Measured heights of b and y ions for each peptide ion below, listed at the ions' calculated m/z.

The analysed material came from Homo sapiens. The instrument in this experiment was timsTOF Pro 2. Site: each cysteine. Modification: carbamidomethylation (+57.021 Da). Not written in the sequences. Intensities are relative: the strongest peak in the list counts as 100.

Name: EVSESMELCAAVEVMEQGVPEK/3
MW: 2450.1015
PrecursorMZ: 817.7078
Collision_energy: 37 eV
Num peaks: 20
276.155 36 y2
316.150 47 b3
373.208 100 y3
445.193 67 b4
472.277 36 y4
508.758 52 y9++
529.298 28 y5
532.225 11 b5
573.279 47 y10++
657.357 65 y6
663.265 10 b6
786.399 9 y7
792.308 29 b7
905.392 36 b8
917.440 9 y8
1016.508 9 y9
1065.423 21 b9
1136.460 41 b10
1145.551 20 y10
1244.619 9 y11

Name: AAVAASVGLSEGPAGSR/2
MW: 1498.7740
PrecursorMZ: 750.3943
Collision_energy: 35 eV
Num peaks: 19
242.150 38 b3
313.187 43 b4
384.224 30 b5
471.256 99 b6
487.262 48 y5
544.284 59 y6
570.325 19 b7
627.346 32 b8
673.326 46 y7
740.430 8 b9
760.358 34 y8
827.462 23 b10
873.442 30 y9
930.464 100 y10
1013.526 41 b12
1029.532 18 y11
1116.564 23 y12
1187.601 31 y13
1258.639 8 y14

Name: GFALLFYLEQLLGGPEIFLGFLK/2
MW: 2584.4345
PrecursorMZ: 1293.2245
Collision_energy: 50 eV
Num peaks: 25
260.197 32 y2
276.134 38 b3
389.218 45 b4
407.265 20 y3
464.287 61 y4
502.302 49 b5
577.371 64 y5
649.371 58 b6
724.439 100 y6
812.434 35 b7
837.523 24 y7
925.518 6 b8
966.566 12 y8
1054.561 22 b9
1063.619 31 y9
1120.640 56 y10
1177.662 42 y11
1182.619 6 b10
1290.746 14 y12
1295.703 15 b11
1403.830 12 y13
1408.787 18 b12
1465.809 6 b13
1522.830 13 b14
1660.931 7 y15

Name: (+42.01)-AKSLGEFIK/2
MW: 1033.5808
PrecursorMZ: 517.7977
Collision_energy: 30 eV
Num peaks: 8
242.150 68 b2
329.182 35 b3
407.265 38 y3
442.266 50 b4
593.329 100 y5
628.330 46 b6
706.413 60 y6
793.445 62 y7

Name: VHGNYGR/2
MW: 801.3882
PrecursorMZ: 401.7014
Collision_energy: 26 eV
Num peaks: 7
232.140 20 y2
237.135 19 b2
294.156 9 b3
395.204 4 y3
509.247 15 y4
566.268 100 y5
703.327 7 y6

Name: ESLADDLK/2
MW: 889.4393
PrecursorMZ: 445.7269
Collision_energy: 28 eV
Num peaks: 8
217.082 16 b2
260.197 37 y2
330.166 19 b3
375.224 37 y3
490.251 44 y4
561.288 100 y5
674.372 42 y6
761.404 40 y7

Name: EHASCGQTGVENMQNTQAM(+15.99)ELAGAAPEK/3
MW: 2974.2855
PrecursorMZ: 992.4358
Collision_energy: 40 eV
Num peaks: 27
267.109 60 b2
373.208 66 y3
425.178 32 b4
444.245 46 y4
515.282 38 y5
552.274 96 y11++
572.304 68 y6
616.303 88 y12++
635.759 43 b12++
643.341 29 y7
666.827 72 y13++
723.848 34 y14++
756.425 37 y8
765.309 43 b14++
770.289 18 b7
787.878 35 y15++
871.336 31 b8
872.854 40 b16++
910.419 100 y17++
928.358 76 b9
936.884 63 b17++
1027.426 15 b10
1032.503 47 y10
1045.920 44 b19++
1052.985 59 y20++
1156.469 15 b11
1202.502 82 b22++

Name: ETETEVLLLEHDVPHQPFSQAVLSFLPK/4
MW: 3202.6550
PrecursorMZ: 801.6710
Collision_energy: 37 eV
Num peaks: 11
244.166 53 y2
360.140 56 b3
461.188 31 b4
504.318 61 y4
591.350 34 y5
667.379 33 y12++
704.434 100 y6
803.503 59 y7
874.540 38 y8
1089.630 55 y10
1333.751 16 y12